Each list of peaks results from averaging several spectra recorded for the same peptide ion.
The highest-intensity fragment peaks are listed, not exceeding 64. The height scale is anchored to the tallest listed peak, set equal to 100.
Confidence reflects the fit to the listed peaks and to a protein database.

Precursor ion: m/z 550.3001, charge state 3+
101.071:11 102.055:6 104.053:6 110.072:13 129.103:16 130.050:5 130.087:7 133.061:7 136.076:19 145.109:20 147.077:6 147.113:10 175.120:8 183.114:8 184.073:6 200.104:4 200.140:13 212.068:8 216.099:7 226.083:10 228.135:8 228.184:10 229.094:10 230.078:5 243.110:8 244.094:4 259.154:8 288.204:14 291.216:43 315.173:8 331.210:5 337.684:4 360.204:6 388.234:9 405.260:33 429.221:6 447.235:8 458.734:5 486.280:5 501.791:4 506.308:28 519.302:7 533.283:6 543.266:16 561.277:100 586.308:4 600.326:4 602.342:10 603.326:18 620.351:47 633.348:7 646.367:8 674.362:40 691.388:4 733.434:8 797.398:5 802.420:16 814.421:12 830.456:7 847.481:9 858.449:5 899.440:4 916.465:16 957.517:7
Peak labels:
561.277,b4
620.351,y4
291.216,y1
674.362,b5
405.260,y2
506.308,y3
145.109,cleaved tag
603.326,y4-17
802.420,b6
916.465,b7
543.266,b4-18
200.140,int NI-28
101.071,imm(Q)
602.342,y4-18
847.481,y6
388.234,y2-17
259.154,b1
733.434,y5
646.367,a5
228.135,int NI
447.235,b3
315.173,int SNI
243.110,int QN
830.456,y6-17
216.099,int NT
360.204,b2
533.283,a4
429.221,b3-18
899.440,b7-17
Plausible peptides:
* [iTRAQ4plex]-NTSNIQNINTNK[iTRAQ4plex], 99%
Modifications: an iTRAQ 4-plex tag on the N-terminus and an iTRAQ 4-plex tag on K12; Share of listed intensity explained: 67%; Cleavages seen: 11 of 11

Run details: This one is from Plasmodium falciparum. Fragmented by HCD.